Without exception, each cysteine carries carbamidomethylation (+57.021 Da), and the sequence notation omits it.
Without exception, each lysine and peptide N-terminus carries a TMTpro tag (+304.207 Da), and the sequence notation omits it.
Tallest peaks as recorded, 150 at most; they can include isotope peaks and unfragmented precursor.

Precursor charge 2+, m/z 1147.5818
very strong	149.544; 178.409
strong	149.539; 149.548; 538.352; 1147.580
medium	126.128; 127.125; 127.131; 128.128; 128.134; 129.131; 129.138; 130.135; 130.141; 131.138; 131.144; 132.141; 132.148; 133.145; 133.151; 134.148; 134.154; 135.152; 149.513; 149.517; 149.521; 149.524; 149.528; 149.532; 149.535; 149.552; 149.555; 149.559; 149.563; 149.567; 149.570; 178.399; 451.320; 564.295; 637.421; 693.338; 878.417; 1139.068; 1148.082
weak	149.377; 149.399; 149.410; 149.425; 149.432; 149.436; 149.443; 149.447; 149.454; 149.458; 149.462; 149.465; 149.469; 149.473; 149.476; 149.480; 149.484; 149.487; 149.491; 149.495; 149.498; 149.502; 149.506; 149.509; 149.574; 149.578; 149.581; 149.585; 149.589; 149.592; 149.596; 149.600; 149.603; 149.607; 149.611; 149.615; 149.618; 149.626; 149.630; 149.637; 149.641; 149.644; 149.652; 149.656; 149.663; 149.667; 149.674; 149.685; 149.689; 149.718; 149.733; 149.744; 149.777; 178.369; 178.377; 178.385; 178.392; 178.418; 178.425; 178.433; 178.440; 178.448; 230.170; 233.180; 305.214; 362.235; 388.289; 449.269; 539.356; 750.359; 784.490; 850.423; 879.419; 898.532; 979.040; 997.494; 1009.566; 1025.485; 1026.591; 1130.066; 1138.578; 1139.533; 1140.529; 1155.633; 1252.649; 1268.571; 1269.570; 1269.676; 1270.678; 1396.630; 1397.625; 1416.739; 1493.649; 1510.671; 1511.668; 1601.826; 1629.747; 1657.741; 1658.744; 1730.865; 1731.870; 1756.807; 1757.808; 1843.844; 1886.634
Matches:
1. GSDEGQFNEQNFVSK: near certain
Mods: only the fixed ones
Chemical formula: C87[13C]14H154N22[15N]4O34
Monoisotopic mass: 2293.1472 Da
Mass error: +0.8 ppm
Matched intensity: 46%
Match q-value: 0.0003
Protein match: 3-oxoacyl-[acyl-carrier-protein] synthase, mitochondrial (OXSM, Q9NWU1)
Protein's organism: Homo sapiens
Neutral mass: 2293.149 Da
Order taken from the database: none
Labelled peaks:
- tag reporter, 126.128
- tag reporter, 127.125
- tag reporter, 127.131
- tag reporter, 128.128
- tag reporter, 128.134
- tag reporter, 129.131
- tag reporter, 129.138
- tag reporter, 130.135
- tag reporter, 130.141
- tag reporter, 131.138
- tag reporter, 131.144
- tag reporter, 132.141
- tag reporter, 132.148
- tag reporter, 133.145
- tag reporter, 133.151
- tag reporter, 134.148
- tag reporter, 134.154
- tag reporter, 135.152
- tag ion, 305.214
- b1, 362.235
- b2, 449.269
- y1, 451.320
- y2, 538.352
- y2+i, 539.356
- b3, 564.295
- y3, 637.421
- b4, 693.338
- b5, 750.359
- y4, 784.490
- a6, 850.423
- b6, 878.417
- b6+i, 879.419
- y5, 898.532
- a7, 997.494
- y6-17, 1009.566
- b7, 1025.485
- y6, 1026.591
- precursor-18^2, 1138.578
- precursor-17^2, 1139.068
- b8, 1139.533
- b8+i, 1140.529
- precursor^2, 1147.580
- precursor^2+i, 1148.082
- y7, 1155.633
- y8-17, 1252.649
- b9, 1268.571
- b9+i, 1269.570
- y8, 1269.676
- y8+i, 1270.678
- b10, 1396.630
- b10+i, 1397.625
- y9, 1416.739
- b11-17, 1493.649
- b11, 1510.671
- b11+i, 1511.668
- y11, 1601.826
- a12, 1629.747
- b12, 1657.741
- b12+i, 1658.744
- y12, 1730.865
- y12+i, 1731.870
- b13, 1756.807
- b13+i, 1757.808
- b14, 1843.844

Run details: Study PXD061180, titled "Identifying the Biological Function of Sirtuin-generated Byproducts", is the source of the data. Taxonomy: Homo sapiens. Experimental condition: strain: HCT116; material: cell lysate; extract: soluble fraction after 48-58 °C heat gradient; multiplexed treatments: water control, O-acetyl-ADP-ribose, ADP-ribose, nicotinamide, NAD, AMP (1 mM each). Digested with trypsin. Spectra were acquired by HCD fragmentation; the instrument was Orbitrap Fusion Lumos.